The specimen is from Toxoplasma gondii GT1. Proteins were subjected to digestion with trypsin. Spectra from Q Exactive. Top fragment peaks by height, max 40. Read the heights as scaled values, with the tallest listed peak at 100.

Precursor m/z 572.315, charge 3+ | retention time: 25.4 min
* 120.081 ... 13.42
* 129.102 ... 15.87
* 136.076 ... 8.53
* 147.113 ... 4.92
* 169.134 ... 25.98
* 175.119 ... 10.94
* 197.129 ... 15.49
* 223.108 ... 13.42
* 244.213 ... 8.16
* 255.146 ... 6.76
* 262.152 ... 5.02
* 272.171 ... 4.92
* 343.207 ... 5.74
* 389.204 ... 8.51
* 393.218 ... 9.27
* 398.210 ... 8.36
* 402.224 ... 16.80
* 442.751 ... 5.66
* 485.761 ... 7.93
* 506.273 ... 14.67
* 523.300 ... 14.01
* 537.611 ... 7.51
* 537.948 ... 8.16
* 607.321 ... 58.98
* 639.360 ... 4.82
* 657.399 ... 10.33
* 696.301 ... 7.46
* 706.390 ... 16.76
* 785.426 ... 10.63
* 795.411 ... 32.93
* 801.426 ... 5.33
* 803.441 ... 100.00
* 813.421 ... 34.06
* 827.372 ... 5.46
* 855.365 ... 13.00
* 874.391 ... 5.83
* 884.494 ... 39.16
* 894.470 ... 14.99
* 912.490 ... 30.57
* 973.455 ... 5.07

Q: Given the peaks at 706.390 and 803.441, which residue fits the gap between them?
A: Measured gap 97.051 versus residue mass 97.053: a match to proline (P).

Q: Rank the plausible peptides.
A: VGTRGPASSVPVTYAPR - secure

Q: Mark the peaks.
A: y1 175.119, y2 272.171, y3 343.207, y4 506.273, y5 607.321, y6 706.390, y7 803.441, y7 2+ 402.224, b7 639.360, b9 813.421, b10 912.490, y2-NH3 255.146, y7-H2O 785.426, y7-H2O 2+ 393.218, y8-H2O 884.494, y8-H2O 2+ 442.751, b9-H2O 795.411, b9-H2O 2+ 398.210, a2 129.102, internal-VP-CO 169.134, internal-VP 197.129, immonium Y 136.076

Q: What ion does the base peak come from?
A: The peak at m/z 803.441 comes from y7, that is, the last 7 residues (PVTYAPR), charge 1+.

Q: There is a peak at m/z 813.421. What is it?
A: m/z 813.421: b9, the first 9 residues (VGTRGPASS), charge 1+.